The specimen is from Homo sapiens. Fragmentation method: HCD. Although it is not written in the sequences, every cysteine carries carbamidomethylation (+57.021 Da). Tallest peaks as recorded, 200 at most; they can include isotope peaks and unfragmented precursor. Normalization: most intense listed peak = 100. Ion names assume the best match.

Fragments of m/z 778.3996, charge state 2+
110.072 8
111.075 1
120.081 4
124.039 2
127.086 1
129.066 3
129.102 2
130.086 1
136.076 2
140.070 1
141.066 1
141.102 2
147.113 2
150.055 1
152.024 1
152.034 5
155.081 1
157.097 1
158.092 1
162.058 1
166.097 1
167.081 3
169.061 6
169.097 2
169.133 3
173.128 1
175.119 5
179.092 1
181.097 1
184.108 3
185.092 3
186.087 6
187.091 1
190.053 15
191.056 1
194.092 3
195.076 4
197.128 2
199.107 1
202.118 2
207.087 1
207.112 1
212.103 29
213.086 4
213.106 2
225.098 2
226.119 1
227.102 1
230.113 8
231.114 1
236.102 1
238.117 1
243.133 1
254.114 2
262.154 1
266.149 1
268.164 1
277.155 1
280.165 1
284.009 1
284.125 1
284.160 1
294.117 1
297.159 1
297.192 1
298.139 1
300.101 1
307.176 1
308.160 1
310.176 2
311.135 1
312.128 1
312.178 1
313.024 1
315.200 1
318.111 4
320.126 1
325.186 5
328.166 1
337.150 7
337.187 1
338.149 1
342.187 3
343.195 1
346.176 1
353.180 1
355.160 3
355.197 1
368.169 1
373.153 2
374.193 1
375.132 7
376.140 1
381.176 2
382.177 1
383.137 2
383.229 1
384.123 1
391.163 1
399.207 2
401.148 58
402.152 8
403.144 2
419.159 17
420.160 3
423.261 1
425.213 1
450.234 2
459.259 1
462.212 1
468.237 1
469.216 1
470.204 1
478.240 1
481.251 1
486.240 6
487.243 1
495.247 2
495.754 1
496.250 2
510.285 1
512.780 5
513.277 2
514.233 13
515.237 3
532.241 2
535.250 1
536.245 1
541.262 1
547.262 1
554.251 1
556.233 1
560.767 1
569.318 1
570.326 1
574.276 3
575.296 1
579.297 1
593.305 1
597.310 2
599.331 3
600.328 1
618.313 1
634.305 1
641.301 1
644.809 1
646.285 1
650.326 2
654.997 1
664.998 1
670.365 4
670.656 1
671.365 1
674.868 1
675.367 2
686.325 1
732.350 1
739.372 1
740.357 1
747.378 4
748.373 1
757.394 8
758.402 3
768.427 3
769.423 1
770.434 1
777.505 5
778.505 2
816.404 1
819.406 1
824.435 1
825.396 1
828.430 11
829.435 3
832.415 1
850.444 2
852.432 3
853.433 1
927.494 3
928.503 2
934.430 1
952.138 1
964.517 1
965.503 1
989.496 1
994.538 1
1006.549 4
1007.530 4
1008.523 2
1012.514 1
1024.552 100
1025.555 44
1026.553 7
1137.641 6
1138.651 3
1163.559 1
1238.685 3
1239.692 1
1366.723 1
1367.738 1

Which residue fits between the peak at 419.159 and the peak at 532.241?
The interval measures 113.082 and matches leucine or isoleucine (L/I), residue mass 113.084.

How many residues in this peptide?
The peptide has 14 residues.

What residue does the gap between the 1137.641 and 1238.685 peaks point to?
Gap of 101.044 observed, consistent with residue mass 101.048 for threonine (T).

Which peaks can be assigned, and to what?
175.12 y1 +R, 312.18 y2 +H, 399.21 y3 +S, 486.24 y4 +S, 599.33 y5 +L, 670.37 y6 +A, 757.39 y7 +S, 828.43 y8 +A, 927.49 y9 +V, 1024.55 y10 +P, 512.78 y10++, 1137.64 y11 +L, 569.32 y11++, 1238.69 y12 +T, 190.05 b1 +(+42.01)-M(+15.99), 318.11 b2 +Q, 419.16 b3 +T, 532.24 b4 +L, 158.09 y1-NH3, 469.22 y4-NH3, 1006.55 y10-H2O, 1007.53 y10-NH3, 674.87 y13-H2O++, 675.37 y13-NH3++, 254.11 b2-CH4SO, 300.10 b2-H2O, 355.16 b3-CH4SO, 401.15 b3-H2O, 514.23 b4-H2O, 162.06 a1, 391.16 a3, 169.13 internal PV-CO, 197.13 internal PV, 202.12 internal QT-CO, 207.09 internal SH-H2O, 212.10 internal QT-H2O, 225.10 internal SH, 230.11 internal QT, 268.16 internal PVA, 294.12 internal SSH-H2O, 312.13 internal SSH, 325.19 internal QTL-H2O, 343.20 internal QTL, 355.20 internal PVAS, 425.21 internal LSSH, 110.07 imm(H), 111.08 imm(H) 13C, 191.06 b1 13C, 213.11 internal QT-H2O 13C, 231.11 internal QT 13C, 402.15 b3-H2O 13C, 420.16 b3 13C, 487.24 y4 13C, 513.28 y10++ 13C, 515.24 b4-H2O 13C, 671.37 y6 13C, 758.40 y7 13C, 829.44 y8 13C, 928.50 y9 13C, 1025.56 y10 13C, 1026.55 y10 13C2, 1138.65 y11 13C, 1239.69 y12 13C

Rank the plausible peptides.
(+42.01)-M(+15.99)QTLPVASALSSHR
Est. probability: 0.99
Other contenders: none close

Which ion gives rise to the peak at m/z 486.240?
m/z 486.240: y4, the last 4 residues (SSHR), charge 1+.

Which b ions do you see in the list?
b1, b2, b3 and b4.

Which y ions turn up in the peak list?
y1, y2, y3, y4, y5, y6, y7, y8, y9, y10, y11 and y12.